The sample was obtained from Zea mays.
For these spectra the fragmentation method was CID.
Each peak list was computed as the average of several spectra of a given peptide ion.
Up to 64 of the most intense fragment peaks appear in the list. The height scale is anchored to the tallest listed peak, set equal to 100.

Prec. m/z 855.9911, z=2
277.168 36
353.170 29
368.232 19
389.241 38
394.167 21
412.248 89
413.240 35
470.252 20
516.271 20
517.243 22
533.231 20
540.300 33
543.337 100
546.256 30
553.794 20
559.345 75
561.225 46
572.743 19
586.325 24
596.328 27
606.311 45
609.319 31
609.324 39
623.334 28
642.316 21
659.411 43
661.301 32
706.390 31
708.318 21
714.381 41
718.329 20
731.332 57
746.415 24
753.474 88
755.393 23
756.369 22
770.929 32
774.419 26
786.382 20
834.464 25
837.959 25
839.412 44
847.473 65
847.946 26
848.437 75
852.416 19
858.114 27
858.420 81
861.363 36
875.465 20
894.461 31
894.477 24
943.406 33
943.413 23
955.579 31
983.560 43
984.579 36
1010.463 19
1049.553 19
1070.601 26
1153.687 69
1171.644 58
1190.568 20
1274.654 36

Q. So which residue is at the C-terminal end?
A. Arginine (R)

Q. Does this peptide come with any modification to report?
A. No modifications to list.

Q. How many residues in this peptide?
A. Residue count: 16.

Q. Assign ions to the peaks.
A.
y3	389.24
y5	559.35
y9	955.58
y10	1070.60
y11	1171.64
y11^2	586.33
y13^2	714.38
y14^2	770.93
b4	412.25
b5	540.30
b7	756.37
b6-18	623.33
b8-18	839.41
p-17^2	847.47

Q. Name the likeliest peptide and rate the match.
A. LGLQQTDTPVVGIITR
Chance of being right: 0.99

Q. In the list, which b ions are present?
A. b4, b5 and b7.

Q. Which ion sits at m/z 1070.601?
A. The peak at m/z 1070.601 is assigned to y10, which represents the last 10 residues (DTPVVGIITR), charge 1+.

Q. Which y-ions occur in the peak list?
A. y3, y5, y9, y10, y11, y13 and y14.